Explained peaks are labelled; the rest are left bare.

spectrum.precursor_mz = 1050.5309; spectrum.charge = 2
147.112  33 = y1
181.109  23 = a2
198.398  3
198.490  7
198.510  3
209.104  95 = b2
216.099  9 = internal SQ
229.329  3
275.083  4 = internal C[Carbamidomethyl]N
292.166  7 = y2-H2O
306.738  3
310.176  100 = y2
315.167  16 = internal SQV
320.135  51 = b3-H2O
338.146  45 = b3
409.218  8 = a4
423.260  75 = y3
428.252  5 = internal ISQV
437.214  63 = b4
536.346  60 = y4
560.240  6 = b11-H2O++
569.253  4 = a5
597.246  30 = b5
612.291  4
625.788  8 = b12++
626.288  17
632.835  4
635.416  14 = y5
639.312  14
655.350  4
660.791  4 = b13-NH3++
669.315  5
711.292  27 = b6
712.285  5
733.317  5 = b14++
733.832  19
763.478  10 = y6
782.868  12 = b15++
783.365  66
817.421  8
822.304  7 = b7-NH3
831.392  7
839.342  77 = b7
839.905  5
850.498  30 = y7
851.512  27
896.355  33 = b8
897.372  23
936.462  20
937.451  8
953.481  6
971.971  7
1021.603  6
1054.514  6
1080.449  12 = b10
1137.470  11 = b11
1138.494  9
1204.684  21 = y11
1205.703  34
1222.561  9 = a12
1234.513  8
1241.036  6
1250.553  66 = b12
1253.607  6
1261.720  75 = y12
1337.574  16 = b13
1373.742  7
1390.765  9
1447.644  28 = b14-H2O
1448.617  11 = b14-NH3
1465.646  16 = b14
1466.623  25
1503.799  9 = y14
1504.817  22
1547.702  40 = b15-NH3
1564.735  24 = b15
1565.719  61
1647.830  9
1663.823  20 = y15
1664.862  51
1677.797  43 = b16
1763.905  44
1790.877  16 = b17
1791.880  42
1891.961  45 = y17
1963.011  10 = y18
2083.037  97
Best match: HAEVC[Carbamidomethyl]NQGPSGISQVILYK
Confidence: almost certain, 99%
Modified residues: carbamidomethylation on C5; Calculated mass: 2099.0470 Da; Explained intensity: 65%; Cleavages seen: 17 of 18; Taxon: Sordaria macrospora; Precursor neutral mass: 2099.047 Da

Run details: Material from Sordaria macrospora was analysed. Experimental condition: strain: R19027 (wild type); genotype: wild type; genome: PRJNA391581; material: mycelium; time: 7 days; medium: BMM liquid medium; method: trypsin digestion, pH 8. For digestion, trypsin was used.